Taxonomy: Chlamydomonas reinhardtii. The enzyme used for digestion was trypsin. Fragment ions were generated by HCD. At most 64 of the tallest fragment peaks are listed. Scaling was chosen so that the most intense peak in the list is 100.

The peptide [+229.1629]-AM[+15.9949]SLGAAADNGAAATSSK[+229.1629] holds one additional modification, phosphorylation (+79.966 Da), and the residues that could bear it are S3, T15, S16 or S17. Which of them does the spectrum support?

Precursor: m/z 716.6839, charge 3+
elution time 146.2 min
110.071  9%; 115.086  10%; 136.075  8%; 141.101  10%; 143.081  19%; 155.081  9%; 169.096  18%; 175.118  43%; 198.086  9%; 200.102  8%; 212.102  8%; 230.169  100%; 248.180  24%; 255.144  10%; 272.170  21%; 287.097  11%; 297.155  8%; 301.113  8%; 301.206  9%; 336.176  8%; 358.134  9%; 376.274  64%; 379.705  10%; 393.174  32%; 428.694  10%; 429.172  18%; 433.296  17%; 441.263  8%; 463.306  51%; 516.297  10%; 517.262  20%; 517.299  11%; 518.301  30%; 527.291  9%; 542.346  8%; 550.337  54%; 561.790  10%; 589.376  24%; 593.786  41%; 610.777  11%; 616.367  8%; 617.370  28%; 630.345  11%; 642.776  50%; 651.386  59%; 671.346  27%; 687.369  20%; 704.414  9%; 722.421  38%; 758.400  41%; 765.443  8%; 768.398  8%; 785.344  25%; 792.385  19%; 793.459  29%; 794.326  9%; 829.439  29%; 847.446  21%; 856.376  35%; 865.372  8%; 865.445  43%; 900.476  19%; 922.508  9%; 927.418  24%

Evidence: y4 at 651.386, y5 at 722.421 and b6 at 856.376. Fits S3. Does not fit T15. The ion evidence from y3 at 550.337, y4 at 651.386 and y5 at 722.421 matches a modified S3 and not a modification on S16. When tested against y2 at 463.306, y3 at 550.337 and y4 at 651.386, the placement at S3 holds and the placement at S17 does not. The peptide is [+229.1629]-AM[+15.9949]S[+79.9663]LGAAADNGAAATSSK[+229.1629], with the modification on S3.

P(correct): 0.99
Explained peaks: 376.274 (y1) | 463.306 (y2) | 550.337 (y3) | 651.386 (y4) | 722.421 (y5) | 793.459 (y6) | 301.206 (b1) | 785.344 (b5) | 856.376 (b6) | 927.418 (b7) | 704.414 (y5-H2O) | 517.262 (b3-H3PO4) | 630.345 (b4-H3PO4) | 687.369 (b5-H3PO4) | 758.400 (b6-H3PO4) | 792.385 (b6-CH4SO) | 829.439 (b7-H3PO4) | 900.476 (b8-H3PO4) | 200.102 (internal-GAA) | 287.097 (internal-DNG) | 301.113 (internal-ADN) | 358.134 (internal-ADNG) | 230.169 (tag ion)